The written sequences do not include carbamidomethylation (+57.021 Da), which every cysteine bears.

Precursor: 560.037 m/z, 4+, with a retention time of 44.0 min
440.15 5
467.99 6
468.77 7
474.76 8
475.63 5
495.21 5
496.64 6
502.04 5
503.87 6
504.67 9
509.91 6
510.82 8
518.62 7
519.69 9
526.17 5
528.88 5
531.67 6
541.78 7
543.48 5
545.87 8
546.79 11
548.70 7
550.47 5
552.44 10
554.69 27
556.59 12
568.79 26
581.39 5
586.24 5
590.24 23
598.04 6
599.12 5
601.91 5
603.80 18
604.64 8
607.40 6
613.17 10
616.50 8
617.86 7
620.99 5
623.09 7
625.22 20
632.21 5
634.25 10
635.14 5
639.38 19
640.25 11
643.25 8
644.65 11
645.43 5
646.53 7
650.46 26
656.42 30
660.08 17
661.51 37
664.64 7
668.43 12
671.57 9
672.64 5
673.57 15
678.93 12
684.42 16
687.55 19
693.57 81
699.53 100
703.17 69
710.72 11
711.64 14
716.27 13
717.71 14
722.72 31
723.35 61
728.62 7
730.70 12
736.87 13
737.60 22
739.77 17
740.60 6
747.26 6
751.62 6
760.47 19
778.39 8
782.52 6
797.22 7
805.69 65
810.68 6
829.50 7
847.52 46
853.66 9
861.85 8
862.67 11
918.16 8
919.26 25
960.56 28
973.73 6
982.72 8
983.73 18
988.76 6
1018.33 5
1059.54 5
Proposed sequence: AAEENIHQREVISVDRSGGGL
P(correct): 0.99
Chemical formula: C92H153N31O34; Intensity explained: 31%; Protein match: Glycerol-3-phosphate dehydrogenase (GPD2, A0A6J0UFA7); Organism: Pogona vitticeps
Ion assignments: b10++ 590.24 | b11++ 639.38 | y18+++ 656.42 | y7 661.51 | b20+++ 703.17 | y20+++ 722.72 | y14++ 736.87 | b13++ 739.77 | y8 760.47 | y15++ 805.69 | y9 847.52 | y17++ 919.26 | y10 960.56 | y18++ 983.73

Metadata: Sampled organism(s): Pogona vitticeps. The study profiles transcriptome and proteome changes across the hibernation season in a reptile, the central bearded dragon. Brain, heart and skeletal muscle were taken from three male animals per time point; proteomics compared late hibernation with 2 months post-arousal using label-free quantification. Proteins were proteolysed with trypsin. Instrument used: Orbitrap Fusion Lumos. MS2 resolution: low (0.5 m/z tolerance).